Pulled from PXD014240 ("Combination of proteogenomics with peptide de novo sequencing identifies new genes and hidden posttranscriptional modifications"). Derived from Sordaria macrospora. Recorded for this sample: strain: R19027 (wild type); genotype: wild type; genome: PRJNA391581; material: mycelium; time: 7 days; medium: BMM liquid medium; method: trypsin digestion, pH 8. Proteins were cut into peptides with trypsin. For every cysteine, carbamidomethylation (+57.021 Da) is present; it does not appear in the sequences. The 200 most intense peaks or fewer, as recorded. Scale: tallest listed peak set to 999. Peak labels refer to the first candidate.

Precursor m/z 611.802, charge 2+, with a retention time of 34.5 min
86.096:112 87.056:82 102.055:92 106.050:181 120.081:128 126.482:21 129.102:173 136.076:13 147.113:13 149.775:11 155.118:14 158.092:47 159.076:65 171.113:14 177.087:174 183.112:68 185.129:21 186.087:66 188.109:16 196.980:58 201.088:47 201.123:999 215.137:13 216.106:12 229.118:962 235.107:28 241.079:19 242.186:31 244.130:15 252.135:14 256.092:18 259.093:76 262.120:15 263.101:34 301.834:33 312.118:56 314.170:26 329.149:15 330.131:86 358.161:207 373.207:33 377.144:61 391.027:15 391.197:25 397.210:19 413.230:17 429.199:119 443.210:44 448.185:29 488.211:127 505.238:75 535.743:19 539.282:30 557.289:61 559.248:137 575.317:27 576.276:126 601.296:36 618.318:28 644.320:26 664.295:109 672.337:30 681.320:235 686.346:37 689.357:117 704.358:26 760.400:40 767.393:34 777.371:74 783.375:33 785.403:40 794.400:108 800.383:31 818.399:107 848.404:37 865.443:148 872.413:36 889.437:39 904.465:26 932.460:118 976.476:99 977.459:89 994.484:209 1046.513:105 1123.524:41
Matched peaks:
| m/z | ion |
|---|---|
| 147.113 | y1 |
| 865.443 | y8 |
| 994.484 | y9 |
| 1123.524 | y10 |
| 229.118 | b2 |
| 358.161 | b3 |
| 576.276 | b5 |
| 129.102 | y1-H2O |
| 976.476 | y9-H2O |
| 977.459 | y9-NH3 |
| 201.123 | a2 |
| 201.088 | AE internal |
| 244.130 | AAT internal |
| 259.093 | EE internal |
| 391.197 | FAAT internal |
| 102.055 | immonium E |
| 120.081 | immonium F |
Likeliest peptide: VEEFAATQAEK
Certainty: good
Calculated mass: 1221.5877 Da; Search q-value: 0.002; Residues the ladder does not order: F4-A5, A6-E10